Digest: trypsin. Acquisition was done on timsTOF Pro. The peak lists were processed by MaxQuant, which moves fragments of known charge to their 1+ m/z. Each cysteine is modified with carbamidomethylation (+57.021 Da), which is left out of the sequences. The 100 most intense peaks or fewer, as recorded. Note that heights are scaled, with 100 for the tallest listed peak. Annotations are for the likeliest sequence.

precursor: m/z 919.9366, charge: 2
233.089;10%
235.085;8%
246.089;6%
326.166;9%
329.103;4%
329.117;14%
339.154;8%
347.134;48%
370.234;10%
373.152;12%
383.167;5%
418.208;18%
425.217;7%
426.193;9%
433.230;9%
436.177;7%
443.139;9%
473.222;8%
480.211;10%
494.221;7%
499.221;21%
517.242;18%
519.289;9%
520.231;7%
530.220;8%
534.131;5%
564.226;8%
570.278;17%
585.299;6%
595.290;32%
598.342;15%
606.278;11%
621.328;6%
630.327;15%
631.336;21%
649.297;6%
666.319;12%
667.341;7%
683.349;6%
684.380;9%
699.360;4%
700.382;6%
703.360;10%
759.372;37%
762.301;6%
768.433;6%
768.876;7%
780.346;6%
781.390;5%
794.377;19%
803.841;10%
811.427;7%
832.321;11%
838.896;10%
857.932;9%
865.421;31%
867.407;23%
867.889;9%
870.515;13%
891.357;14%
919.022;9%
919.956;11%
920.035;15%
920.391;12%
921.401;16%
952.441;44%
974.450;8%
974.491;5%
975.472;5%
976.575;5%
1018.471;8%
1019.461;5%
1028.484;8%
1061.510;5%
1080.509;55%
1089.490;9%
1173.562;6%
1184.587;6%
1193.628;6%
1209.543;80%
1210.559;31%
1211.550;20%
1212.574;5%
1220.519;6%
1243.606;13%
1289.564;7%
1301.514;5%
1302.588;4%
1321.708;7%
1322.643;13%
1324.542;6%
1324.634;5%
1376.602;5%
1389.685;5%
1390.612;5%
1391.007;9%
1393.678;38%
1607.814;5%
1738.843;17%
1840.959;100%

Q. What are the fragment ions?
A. 595.29 y4; 666.32 y5 +A; 794.38 y6 +Q; 865.42 y7 +A; 952.44 y8 +S; 1080.51 y9 +Q; 1209.54 y10 +E; 1322.64 y11 +I; 1393.68 y12 +A; 347.13 b3 +TMN; 517.24 b5 +VA; 630.33 b6 +I; 759.37 b7 +E; 974.45 b9 +QS; 1173.56 b11 +AQ; 649.30 y5-NH3; 1028.48 b10-NH3; 1390.61 b13-NH3

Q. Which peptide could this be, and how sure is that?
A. TMNVAIEQSAQAYEQR
P(correct): 99%
Lower-ranked matches: none close